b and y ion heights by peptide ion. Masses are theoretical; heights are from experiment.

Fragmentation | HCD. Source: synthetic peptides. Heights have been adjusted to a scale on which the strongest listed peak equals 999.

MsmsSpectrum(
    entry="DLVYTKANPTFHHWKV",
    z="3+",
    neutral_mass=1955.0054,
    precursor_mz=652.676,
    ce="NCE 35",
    mass_to_charge=[1236.6272, 1165.5901, 1051.5472, 954.4944, 905.4727, 864.4545, 853.4468, 814.9202, 791.4298, 733.3886, 706.3784, 682.8647, 618.8173, 592.2977, 569.3195, 526.2772, 453.2400, 432.2605, 328.1867, 246.1812, 229.1183, 118.0863],
    int=[80, 80, 210, 20, 60, 70, 70, 220, 40, 130, 110, 80, 30, 70, 200, 80, 30, 140, 180, 260, 999, 70],
    ann=["y_10", "y_9", "y_8", "y_7", "b_8", "y_14²⁺", "y_6", "y_13²⁺", "b_7", "y_12²⁺", "y_5", "y_11²⁺", "y_10²⁺", "b_5", "y_4", "y_8²⁺", "b_8²⁺", "y_3", "b_3", "y_2", "b_2", "y_1"]
)

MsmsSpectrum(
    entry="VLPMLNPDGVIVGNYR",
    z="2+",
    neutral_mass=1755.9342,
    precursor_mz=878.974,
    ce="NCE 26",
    mass_to_charge=[1544.7889, 1447.7362, 1316.6957, 1203.6117, 1089.5687, 1036.5496, 992.5160, 937.4811, 877.4890, 829.4402, 772.8981, 721.3992, 668.3800, 608.3151, 554.3371, 545.2880, 509.2467, 441.2530, 338.1823, 310.2125, 213.1598],
    int=[60, 20, 80, 240, 539, 20, 30, 20, 80, 50, 999, 60, 30, 40, 50, 20, 60, 40, 10, 20, 30],
    ann=["y_14", "y_13", "y_12", "y_11", "y_10", "b_10", "y_9", "b_9", "y_8", "y_15²⁺", "y_14²⁺", "y_6", "b_6", "y_5", "b_5", "y_10²⁺", "y_4", "b_4", "y_2", "b_3", "b_2"]
)

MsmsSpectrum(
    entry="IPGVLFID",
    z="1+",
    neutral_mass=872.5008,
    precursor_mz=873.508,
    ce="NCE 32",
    mass_to_charge=[760.4240, 740.4705, 627.3865, 507.2813, 480.3181, 394.1973, 367.2340, 268.1656, 247.1288, 211.1441],
    int=[260, 100, 529, 20, 280, 40, 999, 180, 90, 70],
    ann=["y_7", "b_7", "b_6", "y_4", "b_5", "y_3", "b_4", "b_3", "y_2", "b_2"]
)

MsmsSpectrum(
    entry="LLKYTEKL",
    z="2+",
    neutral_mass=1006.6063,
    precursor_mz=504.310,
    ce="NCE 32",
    mass_to_charge=[894.5295, 876.5189, 781.4454, 748.4240, 653.3505, 619.3813, 518.3337, 490.2871, 447.7684, 438.7631, 391.2263, 389.2395, 355.2704, 260.1969, 227.1754, 132.1019],
    int=[390, 70, 999, 130, 559, 30, 110, 210, 450, 50, 420, 100, 40, 290, 250, 120],
    ann=["y_7", "b_7", "y_6", "b_6", "y_5", "b_5", "b_4", "y_4", "y_7²⁺", "b_7²⁺", "y_6²⁺", "y_3", "b_3", "y_2", "b_2", "y_1"]
)

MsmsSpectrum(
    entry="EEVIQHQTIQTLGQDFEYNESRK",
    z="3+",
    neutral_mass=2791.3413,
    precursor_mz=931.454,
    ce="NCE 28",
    mass_to_charge=[1586.7445, 1485.6969, 1477.7645, 1420.7430, 1372.6128, 1315.5913, 1307.6591, 1206.6113, 1187.5327, 1161.5591, 1097.5298, 1078.5527, 1072.5059, 1029.0004, 965.4687, 925.4374, 914.4472, 864.4210, 857.9052, 796.3948, 793.8759, 743.3521, 739.3859, 736.3624, 686.8101, 658.2993, 654.3331, 633.3315, 603.8093, 599.3035, 594.2700, 536.7565, 519.2885, 471.2449, 463.2223, 398.7010, 390.2459, 358.1609, 303.2139, 259.0925, 147.1128],
    int=[111, 111, 74, 74, 999, 259, 222, 296, 666, 111, 185, 333, 555, 185, 555, 629, 185, 222, 185, 962, 148, 185, 74, 259, 407, 111, 259, 518, 185, 74, 185, 333, 148, 148, 74, 111, 370, 962, 74, 925, 111],
    ann=["y_13", "y_12", "b_13", "b_12", "y_11", "y_10", "b_11", "b_10", "y_9", "y_19²⁺", "y_18²⁺", "b_9", "y_8", "y_17²⁺", "b_8", "y_7", "y_15²⁺", "b_7", "y_14²⁺", "y_6", "y_13²⁺", "y_12²⁺", "b_13²⁺", "b_6", "y_11²⁺", "y_10²⁺", "b_11²⁺", "y_5", "b_10²⁺", "b_5", "y_9²⁺", "y_8²⁺", "y_4", "b_4", "y_7²⁺", "y_6²⁺", "y_3", "b_3", "y_2", "b_2", "y_1"]
)

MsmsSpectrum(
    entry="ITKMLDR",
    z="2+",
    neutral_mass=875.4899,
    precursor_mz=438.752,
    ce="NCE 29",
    mass_to_charge=[763.4131, 702.3855, 662.3654, 534.2704, 474.2745, 403.2299, 382.2102, 343.2340, 331.6863, 290.1459, 215.1390, 175.1190],
    int=[609, 10, 829, 999, 40, 250, 509, 10, 430, 40, 170, 250],
    ann=["y_6", "b_6", "y_5", "y_4", "b_4", "y_3", "y_6²⁺", "b_3", "y_5²⁺", "y_2", "b_2", "y_1"]
)

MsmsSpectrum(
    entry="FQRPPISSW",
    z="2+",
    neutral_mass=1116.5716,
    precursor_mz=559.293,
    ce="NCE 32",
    mass_to_charge=[970.5105, 913.4890, 842.4519, 826.4570, 739.4250, 686.3508, 432.2354, 379.1612, 370.2161, 313.6741, 292.1292, 276.1343, 265.1477, 205.0972],
    int=[40, 290, 230, 300, 310, 160, 300, 30, 30, 60, 589, 70, 30, 999],
    ann=["y_8", "b_8", "y_7", "b_7", "b_6", "y_6", "b_3", "y_3", "b_6²⁺", "b_5²⁺", "y_2", "b_2", "b_4²⁺", "y_1"]
)

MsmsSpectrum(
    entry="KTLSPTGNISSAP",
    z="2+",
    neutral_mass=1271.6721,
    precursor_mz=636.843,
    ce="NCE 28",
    mass_to_charge=[1157.6161, 1086.5790, 999.5469, 912.5149, 799.4308, 579.3117, 543.7931, 500.2771, 456.7611, 430.2660, 400.2191, 343.2340, 274.1397, 230.1499, 187.1077, 116.0706],
    int=[460, 140, 70, 100, 220, 110, 50, 90, 180, 90, 50, 40, 30, 20, 250, 999],
    ann=["b_12", "b_11", "b_10", "b_9", "b_8", "b_12²⁺", "b_11²⁺", "b_10²⁺", "b_9²⁺", "b_4", "b_8²⁺", "b_3", "y_3", "b_2", "y_2", "y_1"]
)

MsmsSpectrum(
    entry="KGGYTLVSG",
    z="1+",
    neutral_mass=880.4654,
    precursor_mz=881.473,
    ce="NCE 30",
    mass_to_charge=[806.4407, 719.4086, 620.3402, 507.2562, 406.2085, 243.1452],
    int=[240, 999, 659, 250, 250, 70],
    ann=["b_8", "b_7", "b_6", "b_5", "b_4", "b_3"]
)

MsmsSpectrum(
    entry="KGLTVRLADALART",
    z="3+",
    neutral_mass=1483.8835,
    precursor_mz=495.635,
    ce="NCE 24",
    mass_to_charge=[678.9016, 650.3908, 646.3519, 593.8488, 543.3250, 531.3250, 477.7902],
    int=[999, 130, 22, 130, 43, 109, 130],
    ann=["y_13²⁺", "y_12²⁺", "y_6", "y_11²⁺", "y_10²⁺", "y_5", "b_9²⁺"]
)

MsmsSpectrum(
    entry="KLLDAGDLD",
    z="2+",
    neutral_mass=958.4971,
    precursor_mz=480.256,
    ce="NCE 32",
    mass_to_charge=[826.4669, 713.3828, 598.3559, 541.3344, 470.2973, 355.2704, 247.1288, 242.1863, 134.0448],
    int=[110, 999, 90, 110, 120, 120, 120, 30, 430],
    ann=["b_8", "b_7", "b_6", "b_5", "b_4", "b_3", "y_2", "b_2", "y_1"]
)

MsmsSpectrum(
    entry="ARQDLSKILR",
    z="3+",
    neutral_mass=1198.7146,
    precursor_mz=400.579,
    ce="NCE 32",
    mass_to_charge=[799.4421, 729.4981, 671.3471, 616.4141, 584.3151, 529.3820, 471.2310, 456.7667, 401.2871, 365.2527, 356.2041, 336.1772, 308.7107, 288.2030, 265.1947, 236.1192, 228.1455, 178.6057, 175.1190],
    int=[50, 10, 130, 330, 180, 270, 999, 20, 639, 40, 80, 10, 50, 260, 40, 50, 70, 10, 260],
    ann=["b_7", "y_6", "b_6", "y_5", "b_5", "y_4", "b_4", "b_8²⁺", "y_3", "y_6²⁺", "b_3", "b_6²⁺", "y_5²⁺", "y_2", "y_4²⁺", "b_4²⁺", "b_2", "b_3²⁺", "y_1"]
)

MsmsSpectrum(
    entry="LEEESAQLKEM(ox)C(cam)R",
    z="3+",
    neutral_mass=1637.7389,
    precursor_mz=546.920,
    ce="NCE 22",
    mass_to_charge=[763.3347, 698.8134, 634.2921, 569.7708, 526.2548, 501.2191, 490.7362, 372.1765, 243.1339],
    int=[250, 999, 140, 90, 30, 10, 10, 30, 290],
    ann=["y_12²⁺", "y_11²⁺", "y_10²⁺", "y_9²⁺", "y_8²⁺", "b_4", "y_7²⁺", "b_3", "b_2"]
)